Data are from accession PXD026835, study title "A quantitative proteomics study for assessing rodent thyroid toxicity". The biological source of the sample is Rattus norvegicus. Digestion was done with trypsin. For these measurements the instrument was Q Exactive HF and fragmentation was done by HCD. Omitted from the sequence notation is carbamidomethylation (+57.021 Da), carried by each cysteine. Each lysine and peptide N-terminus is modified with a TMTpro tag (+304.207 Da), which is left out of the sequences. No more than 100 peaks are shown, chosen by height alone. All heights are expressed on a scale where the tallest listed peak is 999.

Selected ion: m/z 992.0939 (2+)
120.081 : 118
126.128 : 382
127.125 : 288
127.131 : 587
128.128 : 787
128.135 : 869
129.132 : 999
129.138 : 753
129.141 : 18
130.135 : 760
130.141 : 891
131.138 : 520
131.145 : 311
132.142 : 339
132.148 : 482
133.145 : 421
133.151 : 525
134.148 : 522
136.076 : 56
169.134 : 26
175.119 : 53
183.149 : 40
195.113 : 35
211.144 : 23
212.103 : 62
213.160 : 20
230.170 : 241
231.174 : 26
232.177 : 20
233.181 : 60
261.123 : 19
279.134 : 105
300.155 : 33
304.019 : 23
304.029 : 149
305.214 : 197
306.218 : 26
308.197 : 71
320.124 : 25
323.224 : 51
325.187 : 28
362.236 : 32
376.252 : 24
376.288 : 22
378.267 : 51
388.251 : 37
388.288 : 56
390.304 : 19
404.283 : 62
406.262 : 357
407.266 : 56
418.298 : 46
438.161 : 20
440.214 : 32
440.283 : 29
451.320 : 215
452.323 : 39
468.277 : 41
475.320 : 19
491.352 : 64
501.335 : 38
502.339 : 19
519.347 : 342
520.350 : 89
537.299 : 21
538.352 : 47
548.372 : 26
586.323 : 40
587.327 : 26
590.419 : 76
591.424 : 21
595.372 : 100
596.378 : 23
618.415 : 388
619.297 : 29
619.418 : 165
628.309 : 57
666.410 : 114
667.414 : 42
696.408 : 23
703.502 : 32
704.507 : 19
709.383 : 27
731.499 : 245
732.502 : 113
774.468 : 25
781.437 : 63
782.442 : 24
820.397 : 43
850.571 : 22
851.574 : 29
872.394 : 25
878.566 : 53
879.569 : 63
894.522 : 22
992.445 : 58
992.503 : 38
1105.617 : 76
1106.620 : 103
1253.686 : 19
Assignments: y1 451.32, y2 538.35, y3 595.37, y4 666.41, y5 781.44, y6 894.52, y8 1105.62, b1 406.26, b2 519.35, b3 618.42, b4 731.50, b5 878.57, b2-H2O 501.34, a1 378.27, a2 491.35, a3 590.42, a4 703.50, a5 850.57, internal PN 212.10, internal LV 213.16, internal IDA 300.16, internal PNI 325.19, internal PNID 440.21, immonium F 120.08, tag ion 305.21, reporter ion 126.13, reporter ion 127.13, reporter ion 127.13, reporter ion 128.13, reporter ion 128.14, reporter ion 129.13, reporter ion 129.14, reporter ion 129.14, reporter ion 130.14, reporter ion 130.14, reporter ion 131.14, reporter ion 131.15, reporter ion 132.14, reporter ion 132.15, reporter ion 133.15, reporter ion 133.15, reporter ion 134.15, tag ion iso1 306.22, b1 iso1 407.27, y1 iso1 452.32, b2-H2O iso1 502.34, b2 iso1 520.35, a3 iso1 591.42, y3 iso1 596.38, b3 iso1 619.42, y4 iso1 667.41, a4 iso1 704.51, b4 iso1 732.50, y5 iso1 782.44, y8 iso1 1106.62
Candidates:
- TLVLFPNIDAGSK (firm)
PTMs: only the fixed ones; Theoretical neutral mass: 1982.1698 Da; Mass error: +1.8 ppm; Intensity explained: 87%; Bonds covered: 11 of 12; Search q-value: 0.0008; Protein match: Bifunctional UDP-N-acetylglucosamine 2-epimerase/N-acetylmannosamine kinase (Gne, O35826); Position in protein: 247-259; Order not shown by the fragments: P6-N7